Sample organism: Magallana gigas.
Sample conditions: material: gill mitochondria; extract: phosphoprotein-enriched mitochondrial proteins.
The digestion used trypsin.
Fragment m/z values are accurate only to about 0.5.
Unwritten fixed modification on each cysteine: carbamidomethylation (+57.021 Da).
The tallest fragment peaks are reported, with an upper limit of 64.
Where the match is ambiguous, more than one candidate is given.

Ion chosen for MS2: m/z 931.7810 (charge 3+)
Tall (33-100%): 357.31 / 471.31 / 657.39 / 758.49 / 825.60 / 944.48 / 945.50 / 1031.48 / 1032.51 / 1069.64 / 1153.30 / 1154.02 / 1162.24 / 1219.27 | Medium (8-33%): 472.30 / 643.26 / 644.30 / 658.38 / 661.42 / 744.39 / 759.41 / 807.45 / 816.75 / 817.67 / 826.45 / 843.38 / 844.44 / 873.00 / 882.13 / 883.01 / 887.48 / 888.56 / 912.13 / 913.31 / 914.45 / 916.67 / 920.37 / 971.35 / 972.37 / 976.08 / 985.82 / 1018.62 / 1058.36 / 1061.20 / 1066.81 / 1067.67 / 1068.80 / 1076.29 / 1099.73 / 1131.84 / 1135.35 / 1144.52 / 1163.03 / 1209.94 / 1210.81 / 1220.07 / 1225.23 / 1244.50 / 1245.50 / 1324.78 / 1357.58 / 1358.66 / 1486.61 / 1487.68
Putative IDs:
1. ETDPAETVQSWIEYLSGETWNPLK: 99%
Molecular formula: C126H185N29O43
Precursor error: +1.1 ppm
Explained intensity: 67%
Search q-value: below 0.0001
Source protein: Golgi phosphoprotein 3 (CGI_10003477, K1QHN9)
Taxon: Magallana gigas
Order not fixed by the main ion series: E1-E6, T7-V8, P22-K24
Fragment matches:
y3 357.31
y4 471.31
y5 657.39
y6 758.49
y7 887.48
y8 944.48
y9 1031.48
y10 1144.52
y15^2 912.13
y16^2 976.08
y18^2 1076.29
b6 643.26
b8 843.38
b9 971.35
b10 1058.36
b11 1244.50
b12 1357.58
b13 1486.61
b14^2 825.60
b15^2 882.13
b18^2 1018.62
b20^2 1162.24
b21^2 1219.27
b15-H2O^2 873.00
b16-H2O^2 916.67
b20-H2O^2 1153.30
y4 M+1 472.30
b6 M+1 644.30
y5 M+1 658.38
y6 M+1 759.41
b8 M+1 844.44
y7 M+1 888.56
y8 M+1 945.50
b9 M+1 972.37
y9 M+1 1032.51
b11 M+1 1245.50
b13 M+1 1487.68